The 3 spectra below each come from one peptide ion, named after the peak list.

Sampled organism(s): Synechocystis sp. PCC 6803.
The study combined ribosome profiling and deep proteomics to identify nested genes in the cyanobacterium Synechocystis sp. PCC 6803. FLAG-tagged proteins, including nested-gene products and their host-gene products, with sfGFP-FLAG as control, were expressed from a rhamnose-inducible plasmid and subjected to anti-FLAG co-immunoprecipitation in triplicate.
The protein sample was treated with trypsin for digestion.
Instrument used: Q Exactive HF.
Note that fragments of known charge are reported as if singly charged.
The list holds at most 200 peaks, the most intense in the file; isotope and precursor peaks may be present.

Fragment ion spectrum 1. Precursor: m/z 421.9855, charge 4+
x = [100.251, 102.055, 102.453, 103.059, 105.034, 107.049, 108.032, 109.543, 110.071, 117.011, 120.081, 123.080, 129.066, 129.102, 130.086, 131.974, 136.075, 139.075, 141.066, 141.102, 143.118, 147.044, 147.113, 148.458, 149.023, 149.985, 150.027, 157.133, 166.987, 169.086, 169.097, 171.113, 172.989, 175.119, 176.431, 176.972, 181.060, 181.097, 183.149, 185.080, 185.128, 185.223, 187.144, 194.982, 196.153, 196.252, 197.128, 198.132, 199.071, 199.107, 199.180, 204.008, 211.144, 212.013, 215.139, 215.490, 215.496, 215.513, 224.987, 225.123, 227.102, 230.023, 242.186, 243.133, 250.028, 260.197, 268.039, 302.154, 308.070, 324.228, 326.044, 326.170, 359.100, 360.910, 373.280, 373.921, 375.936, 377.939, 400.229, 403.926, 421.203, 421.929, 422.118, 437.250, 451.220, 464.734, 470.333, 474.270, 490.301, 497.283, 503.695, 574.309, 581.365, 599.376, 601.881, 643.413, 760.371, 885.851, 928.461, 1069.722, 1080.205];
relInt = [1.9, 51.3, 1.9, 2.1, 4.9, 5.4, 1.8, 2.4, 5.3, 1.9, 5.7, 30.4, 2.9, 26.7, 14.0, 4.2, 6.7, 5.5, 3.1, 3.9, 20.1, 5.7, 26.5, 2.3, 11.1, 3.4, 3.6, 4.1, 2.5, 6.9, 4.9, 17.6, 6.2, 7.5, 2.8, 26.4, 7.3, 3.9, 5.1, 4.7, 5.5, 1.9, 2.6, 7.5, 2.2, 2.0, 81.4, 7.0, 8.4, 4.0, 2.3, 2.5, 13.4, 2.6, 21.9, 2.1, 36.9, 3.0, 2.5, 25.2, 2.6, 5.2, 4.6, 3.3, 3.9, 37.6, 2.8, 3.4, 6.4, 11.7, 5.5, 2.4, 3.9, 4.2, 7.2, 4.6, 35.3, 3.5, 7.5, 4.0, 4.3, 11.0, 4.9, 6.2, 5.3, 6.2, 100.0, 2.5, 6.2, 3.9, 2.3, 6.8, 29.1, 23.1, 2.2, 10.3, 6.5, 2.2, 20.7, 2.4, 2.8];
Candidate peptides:
1. VAPTFKIPAGEHYVR, probable
Elemental formula: C79H121N21O20
Cleavages seen: 6 of 14
Precursor neutral mass: 1683.913 Da
Fragment assignments: 102.055 immonium E; 103.059 immonium E iso1; 110.071 immonium H; 120.081 immonium F; 136.075 immonium Y; 143.118 a2+; 171.113 b2+; 175.119 y1+; 437.250 y3+; 464.734 y8++; 574.309 y4+; 760.371 y6+; 928.461 y8+

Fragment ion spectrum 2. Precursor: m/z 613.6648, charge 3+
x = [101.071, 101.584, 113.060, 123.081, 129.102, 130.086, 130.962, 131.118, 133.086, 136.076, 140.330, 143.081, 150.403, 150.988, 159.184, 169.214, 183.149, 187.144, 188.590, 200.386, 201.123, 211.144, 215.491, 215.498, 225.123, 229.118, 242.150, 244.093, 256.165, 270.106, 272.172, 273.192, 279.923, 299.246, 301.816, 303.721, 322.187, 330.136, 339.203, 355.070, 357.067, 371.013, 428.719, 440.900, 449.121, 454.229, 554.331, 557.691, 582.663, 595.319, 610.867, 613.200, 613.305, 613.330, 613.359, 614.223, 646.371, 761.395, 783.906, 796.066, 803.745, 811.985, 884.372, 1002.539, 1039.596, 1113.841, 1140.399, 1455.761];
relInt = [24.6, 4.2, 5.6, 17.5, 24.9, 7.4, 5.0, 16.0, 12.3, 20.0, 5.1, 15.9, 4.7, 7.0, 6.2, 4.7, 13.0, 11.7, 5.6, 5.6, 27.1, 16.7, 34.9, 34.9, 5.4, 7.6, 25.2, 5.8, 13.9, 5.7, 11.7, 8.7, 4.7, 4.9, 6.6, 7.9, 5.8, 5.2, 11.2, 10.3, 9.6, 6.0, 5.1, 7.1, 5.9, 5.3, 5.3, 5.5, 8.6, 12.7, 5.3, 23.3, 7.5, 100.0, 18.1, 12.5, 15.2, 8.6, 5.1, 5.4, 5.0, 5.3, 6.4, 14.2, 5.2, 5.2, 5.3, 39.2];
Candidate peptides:
1. AALQPLQDQLDVM[Oxidation]KPR, probable
Elemental formula: C79H135N23O25S
Cleavages seen: 7 of 15
Precursor neutral mass: 1837.973 Da
Fragment assignments: 101.071 immonium Q; 143.081 b2+; 256.165 b3+; 272.172 y2+; 646.371 y5+; 761.395 y6+; 783.906 y13-NH3++; 1002.539 y8+; 1455.761 y12+

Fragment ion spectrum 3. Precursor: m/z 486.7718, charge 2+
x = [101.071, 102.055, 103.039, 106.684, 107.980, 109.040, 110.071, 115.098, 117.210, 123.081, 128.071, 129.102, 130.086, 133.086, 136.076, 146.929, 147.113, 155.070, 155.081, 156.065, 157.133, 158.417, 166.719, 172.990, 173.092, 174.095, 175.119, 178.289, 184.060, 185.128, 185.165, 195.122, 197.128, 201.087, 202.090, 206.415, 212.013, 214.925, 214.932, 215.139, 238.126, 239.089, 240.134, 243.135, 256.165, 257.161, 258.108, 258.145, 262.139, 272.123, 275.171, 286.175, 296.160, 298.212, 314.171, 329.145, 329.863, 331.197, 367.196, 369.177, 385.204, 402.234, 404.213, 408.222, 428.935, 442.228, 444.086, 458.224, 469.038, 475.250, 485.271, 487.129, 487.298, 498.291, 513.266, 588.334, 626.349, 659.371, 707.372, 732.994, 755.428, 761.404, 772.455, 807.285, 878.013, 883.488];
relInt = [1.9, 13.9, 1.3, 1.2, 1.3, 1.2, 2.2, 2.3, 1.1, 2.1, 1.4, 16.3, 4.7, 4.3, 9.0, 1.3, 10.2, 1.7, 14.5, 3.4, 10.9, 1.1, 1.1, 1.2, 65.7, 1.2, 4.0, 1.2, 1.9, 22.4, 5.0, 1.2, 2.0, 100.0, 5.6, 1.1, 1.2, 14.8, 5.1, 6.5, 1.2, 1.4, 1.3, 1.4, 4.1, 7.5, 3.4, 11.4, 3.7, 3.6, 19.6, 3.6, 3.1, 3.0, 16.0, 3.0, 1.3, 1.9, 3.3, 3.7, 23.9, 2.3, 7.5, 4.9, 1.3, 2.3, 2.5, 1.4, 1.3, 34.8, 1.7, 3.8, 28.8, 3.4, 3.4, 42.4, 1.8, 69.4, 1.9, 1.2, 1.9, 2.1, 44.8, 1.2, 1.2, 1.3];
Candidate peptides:
1. AEIALAEQK, secure
Elemental formula: C42H73N11O15
Cleavages seen: 7 of 8
Precursor neutral mass: 971.529 Da
Fragment assignments: 101.071 immonium Q; 102.055 immonium E; 129.102 y1-H2O+; 130.086 y1-NH3+; 147.113 y1+; 157.133 int. IA-CO; 173.092 a2+; 174.095 a2+ iso1; 185.128 int. IA; 201.087 b2+; 202.090 b2+ iso1; 215.139 int. EI-CO; 238.126 y4++; 243.135 int. EI; 256.165 int. ALA; 257.161 y2-H2O+; 258.108 int. EQ; 258.145 y2-NH3+; 275.171 y2+; 286.175 a3+; 296.160 b3-H2O+; 298.212 int. IAL; 314.171 b3+; 329.145 int. AEQ; 367.196 b4-H2O+; 385.204 b4+; 404.213 y3+; 442.228 int. LAEQ; 458.224 y4-NH3+; 475.250 y4+; 498.291 b5+; 588.334 y5+; 659.371 y6+; 755.428 y7-NH3+; 772.455 y7+; 883.488 y8-H2O+